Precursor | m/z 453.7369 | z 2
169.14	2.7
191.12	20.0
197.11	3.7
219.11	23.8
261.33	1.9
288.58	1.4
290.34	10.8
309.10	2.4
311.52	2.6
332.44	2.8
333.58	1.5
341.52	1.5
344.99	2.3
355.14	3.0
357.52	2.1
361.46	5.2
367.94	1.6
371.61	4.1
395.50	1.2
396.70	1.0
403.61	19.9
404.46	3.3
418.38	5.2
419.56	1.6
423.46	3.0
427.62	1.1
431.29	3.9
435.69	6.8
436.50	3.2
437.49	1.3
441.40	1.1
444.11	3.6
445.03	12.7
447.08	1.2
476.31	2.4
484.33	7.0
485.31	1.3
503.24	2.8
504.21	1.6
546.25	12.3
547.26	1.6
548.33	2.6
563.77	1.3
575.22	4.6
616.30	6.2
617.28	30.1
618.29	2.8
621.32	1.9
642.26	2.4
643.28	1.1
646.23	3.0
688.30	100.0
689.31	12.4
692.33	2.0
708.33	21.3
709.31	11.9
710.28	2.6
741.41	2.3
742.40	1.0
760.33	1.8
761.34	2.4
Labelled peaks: 431.29: y4, 546.25: y5, 617.28: y6, 688.30: y7, 219.11: b2, 476.31: b5, 575.22: b6, 646.23: b7, 191.12: a2, 445.03: prec-H2O 2+, 547.26: y5 iso1, 689.31: y7 iso1
Best match: AFAADVANK (near certain, 99%)
Theoretical neutral mass: 905.4607 Da; Explained intensity: 56%; Cleavages seen: 6 of 8; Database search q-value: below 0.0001; Source protein: Medium-chain specific acyl-CoA dehydrogenase, mitochondrial (BEMITA_LOCUS5576, A0A7S5HG34); Species: Bemisia tabaci; Residues whose order the peaks leave open: A1-F2, N8-K9

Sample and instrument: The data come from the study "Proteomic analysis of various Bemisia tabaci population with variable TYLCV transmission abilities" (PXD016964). Species sampled: Bemisia tabaci. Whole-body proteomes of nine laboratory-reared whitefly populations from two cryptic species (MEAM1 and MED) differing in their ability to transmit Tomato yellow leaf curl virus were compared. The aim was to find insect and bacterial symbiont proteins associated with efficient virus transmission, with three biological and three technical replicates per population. Peptides were generated by digestion with trypsin. Instrument: LTQ Orbitrap Velos. MS2 resolution: low (0.5 m/z tolerance).